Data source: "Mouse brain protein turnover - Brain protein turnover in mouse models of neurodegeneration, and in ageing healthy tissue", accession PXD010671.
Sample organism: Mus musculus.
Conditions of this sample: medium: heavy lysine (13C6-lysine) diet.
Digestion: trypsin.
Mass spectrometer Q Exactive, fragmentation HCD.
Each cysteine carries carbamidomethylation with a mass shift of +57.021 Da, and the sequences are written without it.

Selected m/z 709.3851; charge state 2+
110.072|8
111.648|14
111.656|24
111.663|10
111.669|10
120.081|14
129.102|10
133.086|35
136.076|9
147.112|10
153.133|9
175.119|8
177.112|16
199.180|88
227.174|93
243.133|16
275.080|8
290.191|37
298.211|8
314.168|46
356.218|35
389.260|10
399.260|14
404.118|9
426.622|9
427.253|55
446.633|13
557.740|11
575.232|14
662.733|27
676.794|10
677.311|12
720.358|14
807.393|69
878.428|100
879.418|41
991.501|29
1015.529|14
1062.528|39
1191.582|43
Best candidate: ILEALASSEDVHK(+6) (99%)
Modified residues: a heavy SILAC label on K13
Elemental formula: C55[13C]6H102N16O22
Monoisotopic mass: 1416.7556 Da
Precursor mass error: +0.0 ppm
Share of listed intensity explained: 64%
Bond coverage: 9 of 12
Protein: Leucyl-cystinyl aminopeptidase (Lnpep, Q8C129)
Position in protein: 893-905
Species: Mus musculus
Order taken from the database: S8-D10
Ion assignments: 153.133 (y1), 290.191 (y2), 389.260 (y3), 720.358 (y6), 807.393 (y7), 878.428 (y8), 991.501 (y9), 1191.582 (y11), 227.174 (b2), 356.218 (b3), 427.253 (b4), 199.180 (a2), 399.260 (a4), 243.133 (int. LE), 314.168 (int. LEA), 110.072 (immonium H)